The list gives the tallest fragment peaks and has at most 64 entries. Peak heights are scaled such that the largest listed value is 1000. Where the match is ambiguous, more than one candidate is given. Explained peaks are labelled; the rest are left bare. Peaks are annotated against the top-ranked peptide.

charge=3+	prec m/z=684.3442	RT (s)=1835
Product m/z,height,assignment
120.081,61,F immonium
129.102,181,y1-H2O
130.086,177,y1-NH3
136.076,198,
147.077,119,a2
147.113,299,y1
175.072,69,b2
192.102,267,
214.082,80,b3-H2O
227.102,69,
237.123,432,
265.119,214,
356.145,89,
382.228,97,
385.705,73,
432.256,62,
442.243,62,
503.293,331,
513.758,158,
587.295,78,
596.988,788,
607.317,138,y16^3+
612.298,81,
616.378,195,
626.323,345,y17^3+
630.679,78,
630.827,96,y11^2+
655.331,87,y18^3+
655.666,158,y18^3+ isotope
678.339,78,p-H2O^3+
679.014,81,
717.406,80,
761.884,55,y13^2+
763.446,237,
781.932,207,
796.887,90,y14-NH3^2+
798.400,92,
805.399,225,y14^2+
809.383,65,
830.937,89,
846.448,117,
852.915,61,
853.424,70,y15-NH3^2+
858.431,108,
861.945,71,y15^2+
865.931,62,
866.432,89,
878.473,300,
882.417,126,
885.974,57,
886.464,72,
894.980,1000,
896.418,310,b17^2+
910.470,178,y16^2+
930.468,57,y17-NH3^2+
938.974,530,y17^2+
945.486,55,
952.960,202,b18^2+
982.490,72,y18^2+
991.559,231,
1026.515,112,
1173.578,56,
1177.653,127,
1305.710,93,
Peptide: SSGPISFDRGWDRMAGAIK (confidence 99%)
Elemental formula: C89H139N27O27S; Theoretical neutral mass: 2050.0054 Da; Mass error: +2.6 ppm; Bond coverage: 9 of 18; Source protein: Vitamin B12-dependent ribonucleotide reductase (Amuc_1970, B2UNR7); Residues: 257-275

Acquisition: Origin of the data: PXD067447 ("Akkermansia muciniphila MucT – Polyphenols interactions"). Source species: Akkermansia muciniphila ATCC BAA-835. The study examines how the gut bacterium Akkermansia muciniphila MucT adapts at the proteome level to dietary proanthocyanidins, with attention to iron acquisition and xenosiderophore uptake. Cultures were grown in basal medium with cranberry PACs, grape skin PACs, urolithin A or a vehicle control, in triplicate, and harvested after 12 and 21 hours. Sample conditions: strain: MucT (ATCC BAA-835); material: cells; medium: basal medium; treatment: vehicle control; time: 12 h. The digesting enzyme was trypsin. Spectra were acquired by HCD fragmentation; the instrument was Orbitrap Exploris 480.